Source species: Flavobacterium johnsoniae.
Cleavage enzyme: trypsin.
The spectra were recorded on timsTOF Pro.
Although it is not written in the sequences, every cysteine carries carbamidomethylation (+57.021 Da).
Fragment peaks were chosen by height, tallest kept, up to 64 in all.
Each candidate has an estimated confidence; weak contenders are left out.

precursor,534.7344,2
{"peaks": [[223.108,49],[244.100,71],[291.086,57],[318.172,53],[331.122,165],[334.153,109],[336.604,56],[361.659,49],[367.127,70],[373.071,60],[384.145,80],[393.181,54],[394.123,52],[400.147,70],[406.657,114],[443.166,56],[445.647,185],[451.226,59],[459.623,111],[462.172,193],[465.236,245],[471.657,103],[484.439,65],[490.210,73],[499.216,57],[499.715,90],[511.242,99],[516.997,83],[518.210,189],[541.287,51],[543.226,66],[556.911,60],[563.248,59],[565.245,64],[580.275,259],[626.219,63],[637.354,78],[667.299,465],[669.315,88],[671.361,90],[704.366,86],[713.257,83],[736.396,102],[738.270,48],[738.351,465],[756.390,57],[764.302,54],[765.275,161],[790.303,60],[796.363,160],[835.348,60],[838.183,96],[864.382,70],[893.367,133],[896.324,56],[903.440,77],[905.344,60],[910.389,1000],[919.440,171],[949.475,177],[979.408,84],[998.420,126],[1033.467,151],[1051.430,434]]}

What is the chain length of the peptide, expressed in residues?
Number of residues: 11.

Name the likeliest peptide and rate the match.
ASN[Deamidated]GASDFGNK - 0.95

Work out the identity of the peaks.
318.172 is y3+; 331.122 is b4+; 334.153 is y6++; 384.145 is b5-H2O+; 490.210 is y10-H2O++; 499.216 is y10++; 563.248 is y5-NH3+; 580.275 is y5+; 667.299 is y6+; 738.351 is y7+; 790.303 is b9-H2O+; 893.367 is y9-NH3+; 905.344 is b10-NH3+; 910.389 is y9+; 979.408 is y10-H2O+

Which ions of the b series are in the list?
b4.

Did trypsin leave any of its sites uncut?
Zero.

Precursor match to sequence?
Calculation gives m/z 534.7333, hence an error of +2.1 ppm.

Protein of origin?
Phosphoribosylformylglycinamidine synthase (purL, A0A1J7BM76), residues 322 to 332.